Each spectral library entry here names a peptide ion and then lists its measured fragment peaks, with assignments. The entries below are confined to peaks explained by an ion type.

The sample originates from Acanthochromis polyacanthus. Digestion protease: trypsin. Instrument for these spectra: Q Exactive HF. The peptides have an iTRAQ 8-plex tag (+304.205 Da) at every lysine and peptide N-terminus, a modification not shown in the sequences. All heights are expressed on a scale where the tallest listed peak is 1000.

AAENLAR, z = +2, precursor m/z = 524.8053
[112.087, 73] = Imm-R-NH3,[158.092, 227] = y1-NH3+,[175.119, 1000] = y1+,[229.131, 59] = y2-NH3+,[246.156, 73] = y2+,[376.249, 389] = b1+,[447.286, 69] = b2+,[473.282, 289] = y4+,
[576.323, 160] = b3+,[602.324, 73] = y5+,[673.365, 257] = y6+,[690.369, 325] = b4+,[803.447, 76] = b5+
Probability correct: 99%

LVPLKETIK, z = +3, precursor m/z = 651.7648
[305.210, 304] = intact tag,[390.300, 132] = a1+,[418.294, 1000] = b1+,[451.315, 496] = y1+,[489.367, 101] = a2+,[517.361, 606] = b2+,[564.399, 79] = y2+,[665.447, 92] = y3+,
[718.963, 74] = y7++,[727.496, 31] = b4+,[776.473, 31] = y4-H2O+,[794.489, 80] = y4+
Probability correct: 99%

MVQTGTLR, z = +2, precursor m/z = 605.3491
[112.087, 69] = Imm-R-NH3,[158.091, 186] = y1-NH3+,[175.119, 1000] = y1+,[288.203, 63] = y2+,[305.210, 201] = intact tag,[408.255, 84] = a1+,[436.251, 865] = b1+,[446.272, 112] = y4+,
[535.317, 247] = b2+,[547.320, 207] = y5+,[663.377, 123] = b3+,[675.379, 382] = y6+,[774.447, 689] = y7+
Probability correct: 99%

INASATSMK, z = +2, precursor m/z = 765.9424
[305.211, 622] = intact tag,[390.299, 227] = a1+,[418.295, 1000] = b1+,[451.316, 747] = y1+,[532.337, 432] = b2+,[575.381, 74] = a3+,[582.358, 144] = y2+,[603.374, 282] = b3+,
[669.388, 196] = y3+,[672.395, 86] = b4-H2O+,[690.407, 217] = b4+,[761.446, 168] = b5+,[770.434, 185] = y4+,[841.469, 104] = y5+,[862.500, 106] = b6+,[928.509, 160] = y6+,
[931.515, 98] = b7-H2O+,[949.521, 104] = b7+,[999.540, 122] = y7+,[1080.567, 115] = b8+,[1113.586, 290] = y8+
Probability correct: 99%

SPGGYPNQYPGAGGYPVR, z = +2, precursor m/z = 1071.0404
[112.087, 42] = Imm-R-NH3,[175.119, 402] = y1+,[212.102, 108] = internal-PGG,[340.158, 66] = internal-PNQ,[354.213, 55] = y3-NH3+,[364.246, 66] = a1+,[371.239, 68] = y3+,[392.241, 1000] = b1+,
[503.226, 61] = internal-YPNQ,[603.332, 56] = b4+,[648.341, 45] = y6+,[738.404, 123] = a5+,[766.401, 237] = b5+,[856.428, 43] = y9-NH3+,[873.456, 535] = y9+,[1036.514, 114] = y10+,
[1375.666, 407] = y13+,[1652.779, 61] = y16+,[1749.836, 506] = y17+
Probability correct: 99%